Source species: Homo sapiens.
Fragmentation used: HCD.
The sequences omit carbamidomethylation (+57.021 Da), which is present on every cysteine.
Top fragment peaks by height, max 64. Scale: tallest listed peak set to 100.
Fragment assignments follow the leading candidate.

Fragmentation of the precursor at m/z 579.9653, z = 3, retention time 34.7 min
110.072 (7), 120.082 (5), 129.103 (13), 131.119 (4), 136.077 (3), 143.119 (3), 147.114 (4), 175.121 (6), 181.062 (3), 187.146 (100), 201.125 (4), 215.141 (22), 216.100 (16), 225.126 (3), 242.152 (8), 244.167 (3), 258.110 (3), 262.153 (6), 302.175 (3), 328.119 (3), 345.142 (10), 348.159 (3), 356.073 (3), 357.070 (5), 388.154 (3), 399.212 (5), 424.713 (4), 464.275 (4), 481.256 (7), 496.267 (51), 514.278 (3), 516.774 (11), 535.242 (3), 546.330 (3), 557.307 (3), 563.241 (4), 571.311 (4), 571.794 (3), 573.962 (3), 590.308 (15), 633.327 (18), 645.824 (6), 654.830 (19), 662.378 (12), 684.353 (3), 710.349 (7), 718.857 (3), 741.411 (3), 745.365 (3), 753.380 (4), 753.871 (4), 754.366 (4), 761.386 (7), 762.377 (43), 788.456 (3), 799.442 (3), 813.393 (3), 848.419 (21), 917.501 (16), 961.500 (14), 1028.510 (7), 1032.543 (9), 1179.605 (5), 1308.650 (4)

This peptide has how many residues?
Length: 15 residues.

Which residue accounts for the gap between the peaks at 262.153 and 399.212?
Delta = 137.059; match: histidine (H) (residue mass 137.059).

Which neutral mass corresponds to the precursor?
1736.874 Da, which is the difference m/z − 1.00728 multiplied by 3.

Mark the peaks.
[(110.072, "imm(H)"), (120.082, "imm(F)"), (175.121, "y1"), (187.146, "a2"), (201.125, "LS internal"), (215.141, "b2"), (216.100, "SQ internal"), (258.110, "QE internal"), (262.153, "y2"), (302.175, "b3"), (345.142, "SQE internal"), (348.159, "EFA internal"), (399.212, "y3"), (424.713, "y7(2+)"), (481.256, "y8(2+)"), (496.267, "y4"), (516.774, "y9(2+)"), (573.962, "precursor-H2O(3+)"), (590.308, "y10(2+)"), (633.327, "y5"), (645.824, "y11-H2O(2+)"), (654.830, "y11(2+)"), (710.349, "y12-NH3(2+)"), (718.857, "y12(2+)"), (761.386, "y6"), (762.377, "y13(2+)"), (848.419, "y7"), (961.500, "y8"), (1032.543, "y9"), (1179.605, "y10"), (1308.650, "y11")]

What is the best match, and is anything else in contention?
TLSQEFALSQHPHSR
P(correct): 0.99

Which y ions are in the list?
y1, y2, y3, y4, y5, y6, y7, y8, y9, y10, y11, y12 and y13.

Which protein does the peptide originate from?
Protein VAC14 homolog (VAC14, Q08AM6), residues 55 to 69.